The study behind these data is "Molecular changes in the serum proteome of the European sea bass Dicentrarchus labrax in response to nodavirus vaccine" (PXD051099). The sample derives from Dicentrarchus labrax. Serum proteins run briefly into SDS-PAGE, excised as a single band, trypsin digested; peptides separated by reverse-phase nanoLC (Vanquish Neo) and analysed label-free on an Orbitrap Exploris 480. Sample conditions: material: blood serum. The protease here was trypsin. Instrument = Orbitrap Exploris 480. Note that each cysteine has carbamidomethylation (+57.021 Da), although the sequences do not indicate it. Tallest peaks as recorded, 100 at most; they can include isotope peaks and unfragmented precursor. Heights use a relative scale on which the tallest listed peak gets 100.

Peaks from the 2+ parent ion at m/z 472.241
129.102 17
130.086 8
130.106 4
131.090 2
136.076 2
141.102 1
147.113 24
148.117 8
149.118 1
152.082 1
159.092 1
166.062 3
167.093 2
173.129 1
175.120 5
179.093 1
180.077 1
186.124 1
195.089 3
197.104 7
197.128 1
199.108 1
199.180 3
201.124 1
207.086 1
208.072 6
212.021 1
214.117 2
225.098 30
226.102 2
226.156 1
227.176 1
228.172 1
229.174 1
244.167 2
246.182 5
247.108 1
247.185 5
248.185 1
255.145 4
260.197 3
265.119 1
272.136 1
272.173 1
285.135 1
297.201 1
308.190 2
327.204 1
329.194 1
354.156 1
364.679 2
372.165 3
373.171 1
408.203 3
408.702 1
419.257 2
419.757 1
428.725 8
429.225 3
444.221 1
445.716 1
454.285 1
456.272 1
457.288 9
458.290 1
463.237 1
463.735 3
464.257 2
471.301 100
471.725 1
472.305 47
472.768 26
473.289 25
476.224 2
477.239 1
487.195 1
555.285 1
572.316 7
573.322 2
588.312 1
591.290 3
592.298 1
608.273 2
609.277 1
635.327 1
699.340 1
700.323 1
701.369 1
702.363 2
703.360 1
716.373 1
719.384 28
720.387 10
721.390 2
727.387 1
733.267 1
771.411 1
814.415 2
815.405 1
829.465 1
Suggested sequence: SHFDGRPK 0.99
Modifications: none
Share of listed intensity explained: 38%
Backbone bonds with an ion: 6 of 7
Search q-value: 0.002
From protein: Matrix metallopeptidase 30 (mmp30, A0A8C4EDA1)
Location: 103-110
Species: Dicentrarchus labrax
Neutral mass: 942.467 Da
Specificity: one end was not made by the enzyme
Stretches of unproven order: G5-R6
Peak labels:
129.10	y1-18
130.09	y1-17
130.11	y1-18 13C
131.09	y1-17 13C
147.11	y1
197.10	a2
207.09	b2-18
225.10	b2
226.10	b2 13C
226.16	y2-18
244.17	y2
285.14	int HF
354.16	b3-18
372.17	b3
373.17	b3 13C
428.73	y7^2
429.23	y7^2 13C
457.29	y4
458.29	y4 13C
463.24	precursor-18^2
476.22	int FDGR
487.20	b4
555.29	y5-17
572.32	y5
573.32	y5 13C
700.32	b6
701.37	y6-18
702.36	y6-17
703.36	y6-17 13C
719.38	y6
720.39	y6 13C
721.39	y6 13C2